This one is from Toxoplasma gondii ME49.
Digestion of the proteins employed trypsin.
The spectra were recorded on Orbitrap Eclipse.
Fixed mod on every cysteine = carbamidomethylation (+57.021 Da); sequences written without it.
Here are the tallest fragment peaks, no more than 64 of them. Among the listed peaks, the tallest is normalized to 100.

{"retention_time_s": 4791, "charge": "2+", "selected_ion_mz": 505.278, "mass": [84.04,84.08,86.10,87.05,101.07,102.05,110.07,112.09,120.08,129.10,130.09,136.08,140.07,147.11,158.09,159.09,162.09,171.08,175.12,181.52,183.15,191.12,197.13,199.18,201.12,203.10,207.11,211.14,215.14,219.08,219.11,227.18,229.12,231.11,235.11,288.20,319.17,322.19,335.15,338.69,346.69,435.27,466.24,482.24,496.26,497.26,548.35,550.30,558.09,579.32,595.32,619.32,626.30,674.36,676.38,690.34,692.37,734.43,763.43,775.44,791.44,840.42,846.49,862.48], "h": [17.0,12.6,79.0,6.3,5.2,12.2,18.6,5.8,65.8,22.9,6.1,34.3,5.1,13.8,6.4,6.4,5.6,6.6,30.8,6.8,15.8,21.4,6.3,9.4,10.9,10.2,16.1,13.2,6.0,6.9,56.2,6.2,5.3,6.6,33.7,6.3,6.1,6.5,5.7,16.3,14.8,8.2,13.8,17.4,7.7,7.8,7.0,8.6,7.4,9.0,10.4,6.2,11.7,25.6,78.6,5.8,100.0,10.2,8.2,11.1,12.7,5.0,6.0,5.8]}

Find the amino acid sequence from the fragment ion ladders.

The precursor at m/z 505.278, charge 2+, has a neutral mass of 1008.541 Da.

The y series goes from the C-terminus, and its starting value is water plus a proton (19.018):
y1 175.12: +156.10 = R
y3 319.17: +144.05 = a gap that could be G + S
y4 482.24: +163.07 = Y
y5 595.32: +113.08 = L/I
y6 692.37: +97.05 = P
y7 791.44: +99.07 = V
y8 862.48: +71.04 = A
From the last y ion to the whole peptide (MH+): 147.07 = F

Putting the steps together: FAVPLY<gap 144.05>R. This is not a full sequence. Read L as L or I.

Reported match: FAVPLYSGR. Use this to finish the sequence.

SG accounts for the 144.05 gap (calc. 144.053).
The whole peptide comes to 1008.539 Da, against 1008.541 measured.

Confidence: 99%
Peak annotations: L/I immonium = 86.10 | R-NH3 immonium = 112.09 | F immonium = 120.08 | Y immonium = 136.08 | y1-NH3+ = 158.09 | y1+ = 175.12 | PL-CO internal = 183.15 | a2+ = 191.12 | VP internal = 197.13 | PL internal = 211.14 | b2+ = 219.11 | y3+ = 319.17 | y6++ = 346.69 | y4+ = 482.24 | y5+ = 595.32 | y6-H2O+ = 674.36 | y6+ = 692.37 | y7+ = 791.44 | y8+ = 862.48